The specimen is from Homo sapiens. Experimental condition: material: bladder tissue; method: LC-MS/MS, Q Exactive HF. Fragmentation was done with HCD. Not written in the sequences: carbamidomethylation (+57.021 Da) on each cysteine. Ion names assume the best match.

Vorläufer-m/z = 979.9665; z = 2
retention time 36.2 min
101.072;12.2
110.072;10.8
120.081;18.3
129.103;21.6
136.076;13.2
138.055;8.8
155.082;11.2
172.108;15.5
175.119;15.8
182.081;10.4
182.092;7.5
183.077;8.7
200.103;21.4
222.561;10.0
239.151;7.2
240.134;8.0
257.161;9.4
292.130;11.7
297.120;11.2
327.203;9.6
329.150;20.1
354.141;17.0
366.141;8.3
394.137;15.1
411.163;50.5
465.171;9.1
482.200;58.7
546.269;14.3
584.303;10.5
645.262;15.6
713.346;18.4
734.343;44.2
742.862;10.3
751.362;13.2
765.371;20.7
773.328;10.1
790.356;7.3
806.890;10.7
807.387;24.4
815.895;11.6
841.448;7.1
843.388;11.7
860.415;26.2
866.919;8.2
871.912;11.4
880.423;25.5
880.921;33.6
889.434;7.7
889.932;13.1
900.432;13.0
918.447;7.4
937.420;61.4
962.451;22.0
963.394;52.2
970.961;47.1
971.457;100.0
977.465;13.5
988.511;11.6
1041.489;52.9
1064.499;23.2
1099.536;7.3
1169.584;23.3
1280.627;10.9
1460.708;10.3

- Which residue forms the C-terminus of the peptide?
  Residue: tyrosine (Y).

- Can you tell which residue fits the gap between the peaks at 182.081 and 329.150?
  Difference 147.069, in line with phenylalanine (F) (residue mass 147.068).

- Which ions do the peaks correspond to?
  y_1 +Y (182.081), y_2 +F (329.150), y_6 (843.388), y_8 +PT (1041.489), y_9 +K (1169.584), y_11 +YQ (1460.708), y_15^2 (880.423), b_2 +QA (200.103), b_8 (790.356), b_9 +K (918.447), b_15^2 (815.895), b_16^2 +F (889.434), y_10-17 (1280.627), y_15-17^2 (871.912), b_2-18 (182.092), b_2-17 (183.077), b_3-17 (297.120), b_4-17 (354.141), b_5-17 (411.163), b_6-17 (482.200), b_7-17 (645.262), b_8-17 (773.328), b_9-18 (900.432), b_14-17^2 (742.862), b_15-18^2 (806.890), b_15-17^2 (807.387), b_16-17^2 (880.921), a_1 (101.072), a_2 (172.108), parent-18^2 (970.961), parent-17^2 (971.457), internal QK (257.161), internal YQ (292.130), internal KPT (327.203), internal PTKQE (584.303), internal PTKQEE (713.346), imm(F) (120.081), imm(Y) (136.076), b_16^2 13C (889.932)

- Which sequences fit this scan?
  QANGGAYQKPTKQEEFY
Certainty: 0.99